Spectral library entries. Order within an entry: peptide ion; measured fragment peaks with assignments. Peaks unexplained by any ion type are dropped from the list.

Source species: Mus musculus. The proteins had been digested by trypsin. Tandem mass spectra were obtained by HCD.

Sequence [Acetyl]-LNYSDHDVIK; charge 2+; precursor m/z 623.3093
    86.097  100 = L/I immonium
    128.107  83 = a1
    129.102  78 = y1-H2O
    136.076  63 = Y immonium
    147.113  49 = y1
    270.144  38 = b2
    130.086  34 = y1-NH3
    976.474  31 = y8
    110.072  28 = H immonium
    813.408  27 = y7
    252.133  16 = b2-H2O
    614.796  13 = p-NH3²⁺
    242.148  13 = a2
    1090.513  12 = y9
Conf.: 85%